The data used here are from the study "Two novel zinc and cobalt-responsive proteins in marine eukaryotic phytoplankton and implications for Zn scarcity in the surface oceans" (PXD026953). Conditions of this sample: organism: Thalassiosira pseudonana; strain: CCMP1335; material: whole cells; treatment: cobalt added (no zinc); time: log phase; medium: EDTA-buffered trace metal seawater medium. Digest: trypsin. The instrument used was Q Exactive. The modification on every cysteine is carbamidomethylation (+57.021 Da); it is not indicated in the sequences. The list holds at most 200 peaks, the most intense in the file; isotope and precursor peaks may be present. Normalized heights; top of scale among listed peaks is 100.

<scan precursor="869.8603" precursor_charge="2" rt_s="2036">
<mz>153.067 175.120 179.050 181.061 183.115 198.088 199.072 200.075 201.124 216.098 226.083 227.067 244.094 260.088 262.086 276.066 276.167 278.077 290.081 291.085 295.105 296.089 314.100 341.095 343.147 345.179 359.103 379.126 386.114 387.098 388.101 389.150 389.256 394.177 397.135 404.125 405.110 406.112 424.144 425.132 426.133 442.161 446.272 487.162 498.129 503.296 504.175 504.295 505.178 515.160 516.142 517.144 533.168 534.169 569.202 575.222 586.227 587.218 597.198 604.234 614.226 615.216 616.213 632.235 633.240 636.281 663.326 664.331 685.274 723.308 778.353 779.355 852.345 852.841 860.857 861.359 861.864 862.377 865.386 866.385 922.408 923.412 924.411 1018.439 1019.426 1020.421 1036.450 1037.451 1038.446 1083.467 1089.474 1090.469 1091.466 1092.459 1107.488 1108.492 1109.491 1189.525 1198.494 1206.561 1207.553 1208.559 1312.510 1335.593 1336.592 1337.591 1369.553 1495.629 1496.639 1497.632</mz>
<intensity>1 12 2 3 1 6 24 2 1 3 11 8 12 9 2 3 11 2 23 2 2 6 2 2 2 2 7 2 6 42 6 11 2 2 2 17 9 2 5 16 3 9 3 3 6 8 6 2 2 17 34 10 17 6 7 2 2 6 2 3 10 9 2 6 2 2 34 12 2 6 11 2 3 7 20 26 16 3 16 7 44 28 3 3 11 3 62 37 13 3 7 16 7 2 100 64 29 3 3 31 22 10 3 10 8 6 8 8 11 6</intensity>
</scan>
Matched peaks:
m/z 1107.488: y11
m/z 1108.492: y11 M+1
m/z 1036.450: y10
m/z 922.408: y9
m/z 387.098: b3-NH3
m/z 1037.451: y10 M+1
m/z 516.142: b4-NH3
m/z 663.326: y6
m/z 1206.561: y12
m/z 1109.491: y11 M+2
m/z 923.412: y9 M+1
m/z 861.359: precursor-H2O^2+ M+1
m/z 290.081: CE internal
m/z 860.857: precursor-H2O^2+
m/z 533.168: b4
m/z 404.125: b3
m/z 515.160: b4-H2O
m/z 1090.469: y11-NH3
m/z 861.864: precursor-H2O^2+ M+2
m/z 865.386: y8
m/z 1038.446: y10 M+2
m/z 244.094: b2
m/z 664.331: y6 M+1
m/z 175.120: y1
m/z 226.083: b2-H2O
m/z 389.150: CEV internal
m/z 1496.639: y14 M+1
m/z 778.353: y7
m/z 1019.426: y10-NH3
m/z 276.167: y2
m/z 517.144: b4-NH3 M+1
m/z 1335.593: y13
m/z 614.226: b5-H2O
m/z 260.088: GSD internal
m/z 615.216: b5-NH3
m/z 405.110: DCE internal
m/z 503.296: y5
m/z 227.067: b2-NH3
m/z 1495.629: y14
m/z 1336.592: y13 M+1
m/z 1091.466: y11-NH3 M+1
m/z 1089.474: y11-H2O
m/z 866.385: y8 M+1
m/z 386.114: b3-H2O
m/z 388.101: b3-NH3 M+1
m/z 1497.632: y14 M+2
m/z 534.169: b4 M+1
m/z 1337.591: y13 M+2
m/z 504.175: DCEV internal
m/z 632.235: b5
m/z 1020.421: y10-NH3 M+1
m/z 924.411: y9 M+2
m/z 276.066: DC internal
m/z 1018.439: y10-H2O
m/z 446.272: y4
m/z 216.098: a2
m/z 1189.525: y12-NH3
m/z 505.178: DCEV internal M+1
m/z 504.295: y5 M+1
m/z 779.355: y7 M+1
m/z 389.256: y3
m/z 406.112: DCE internal M+1
m/z 633.240: b5 M+1
m/z 291.085: CE internal M+1
m/z 262.086: CE-CO internal
Leading candidate: QDCEVANGSDCGGITR
Confidence: 99%
Calculated mass: 1737.7046 Da; Precursor error: +0.8 ppm; Explained intensity: 82%; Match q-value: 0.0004; Measured neutral mass: 1737.706 Da